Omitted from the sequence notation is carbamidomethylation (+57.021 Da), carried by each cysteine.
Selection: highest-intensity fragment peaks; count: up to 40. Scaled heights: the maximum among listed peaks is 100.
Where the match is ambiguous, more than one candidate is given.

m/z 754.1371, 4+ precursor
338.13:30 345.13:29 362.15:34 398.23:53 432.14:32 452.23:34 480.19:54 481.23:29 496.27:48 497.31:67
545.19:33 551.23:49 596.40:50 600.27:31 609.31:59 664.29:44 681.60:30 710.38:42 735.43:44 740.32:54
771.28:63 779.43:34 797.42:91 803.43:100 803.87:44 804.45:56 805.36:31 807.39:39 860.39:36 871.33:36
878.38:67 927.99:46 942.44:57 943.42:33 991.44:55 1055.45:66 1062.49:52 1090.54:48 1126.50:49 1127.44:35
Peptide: KGIVVVNSPEGNTIAAAEHALAMMLSM(+15.99)SR
Chance of being right: 0.90
Other contenders: nothing close
PTMs: oxidation on M27 | Precursor error: -0.1 ppm | Source protein: D-3-phosphoglycerate dehydrogenase (Tery_4196, Q10X24) | Residues: 85-113
Peak assignments: 496.27 y4, 609.31 y5, 740.32 y6, 871.33 y7, 942.44 y8, 1055.45 y9, 1126.50 y10, 803.43 y15++, 860.39 y16++, 398.23 b4, 497.31 b5, 596.40 b6, 710.38 b7, 797.42 b8, 779.43 b8-H2O, 943.42 y8 M+1, 1127.44 y10 M+1

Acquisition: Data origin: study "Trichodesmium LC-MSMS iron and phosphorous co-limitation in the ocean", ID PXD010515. Sample organism: Trichodesmium erythraeum IMS101. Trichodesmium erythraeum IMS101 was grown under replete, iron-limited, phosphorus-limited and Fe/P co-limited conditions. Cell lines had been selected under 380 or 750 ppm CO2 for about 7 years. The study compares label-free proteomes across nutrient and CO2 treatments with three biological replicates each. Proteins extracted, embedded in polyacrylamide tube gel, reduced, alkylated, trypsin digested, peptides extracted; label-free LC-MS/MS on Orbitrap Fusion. Experimental condition: strain: IMS101. Digestion was done with trypsin. For these measurements the instrument was Orbitrap Fusion. Low-resolution MS/MS; allow 0.5 m/z on fragment masses.